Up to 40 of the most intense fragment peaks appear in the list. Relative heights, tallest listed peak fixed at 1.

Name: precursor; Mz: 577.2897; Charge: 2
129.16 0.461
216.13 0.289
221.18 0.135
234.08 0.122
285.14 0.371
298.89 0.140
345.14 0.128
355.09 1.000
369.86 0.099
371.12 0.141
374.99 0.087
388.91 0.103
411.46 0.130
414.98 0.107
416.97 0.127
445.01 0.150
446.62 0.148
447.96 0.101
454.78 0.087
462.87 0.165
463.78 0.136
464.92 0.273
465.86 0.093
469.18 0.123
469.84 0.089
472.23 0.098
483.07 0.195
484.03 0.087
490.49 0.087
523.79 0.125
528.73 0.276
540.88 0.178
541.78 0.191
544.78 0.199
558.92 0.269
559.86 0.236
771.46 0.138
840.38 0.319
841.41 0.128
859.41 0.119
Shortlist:
  SKS(+79.97)VLSTHSK (probable, 90%)
  S(+79.97)KSVLSTHSK (outside chance, 5%)
The doubt is over which residue is modified.
Calculated mass: 1152.5540 Da
Error: +9.4 ppm
Cleavages seen: 5 of 9
Residues the ladder does not order: S1-K2, V4-S6, S9-K10
Peak identities (top candidate): {"a_3": 355.09, "y_1-H2O": 129.16, "b_3-H3PO4": 285.14, "y_8-H3PO4": 840.38, "b_2": 216.13, "y_3": 371.12, "y_7": 771.46, "y_8-H3PO4 13C": 841.41, "y_2": 234.08, "y_4": 472.23, "y_8^2": 469.84}

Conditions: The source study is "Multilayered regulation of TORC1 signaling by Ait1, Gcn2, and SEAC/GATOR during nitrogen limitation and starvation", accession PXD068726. Material from Saccharomyces cerevisiae was analysed. Proteolytic enzyme: trypsin. Spectra were acquired on Orbitrap Fusion Lumos. Fragment tolerance: 0.5 m/z.